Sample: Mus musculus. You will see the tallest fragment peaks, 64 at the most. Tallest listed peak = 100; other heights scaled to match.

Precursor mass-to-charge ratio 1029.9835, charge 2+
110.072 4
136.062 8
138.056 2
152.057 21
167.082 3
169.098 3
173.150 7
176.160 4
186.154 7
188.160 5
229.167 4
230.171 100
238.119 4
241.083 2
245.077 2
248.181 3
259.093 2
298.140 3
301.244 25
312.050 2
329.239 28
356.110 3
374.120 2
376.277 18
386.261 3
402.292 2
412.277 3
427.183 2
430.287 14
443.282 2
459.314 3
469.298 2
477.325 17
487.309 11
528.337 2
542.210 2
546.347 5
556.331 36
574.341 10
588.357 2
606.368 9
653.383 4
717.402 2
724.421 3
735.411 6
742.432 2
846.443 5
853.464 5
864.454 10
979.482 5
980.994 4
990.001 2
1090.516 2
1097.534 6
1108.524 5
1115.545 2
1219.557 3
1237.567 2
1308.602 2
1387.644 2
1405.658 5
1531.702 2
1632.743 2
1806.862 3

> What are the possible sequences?
(tmt)-VTGS(ph)PAEEDEEETK(tmt), 99%

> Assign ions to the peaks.
internal-PA: 169.10
intact tag: 230.17
internal-EE-H2O: 241.08
internal-ED: 245.08
internal-EE: 259.09
internal-PAE: 298.14
a1: 301.24
b1: 329.24
internal-EED-H2O: 356.11
internal-EED: 374.12
y1: 376.28
a2: 402.29
b2-H2O: 412.28
internal-PAEE: 427.18
b2: 430.29
a3: 459.31
b3-H2O: 469.30
y2: 477.33
b3: 487.31
internal-PAEED: 542.21
b4-H3PO4: 556.33
y3-H2O: 588.36
y3: 606.37
b5-H3PO4: 653.38
y4-H2O: 717.40
b6-H3PO4: 724.42
y4: 735.41
y5-H2O: 846.44
b7-H3PO4: 853.46
y5: 864.45
y6: 979.48
p-H3PO4 2+: 980.99
y7-H2O: 1090.52
b9-H3PO4: 1097.53
y7: 1108.52
y8-H2O: 1219.56
y8: 1237.57
y9: 1308.60
y10-H2O: 1387.64
y10: 1405.66
y12-H3PO4: 1531.70
y13-H3PO4: 1632.74

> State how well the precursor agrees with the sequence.
Calculation gives m/z 1029.9797, hence an error of +3.7 ppm.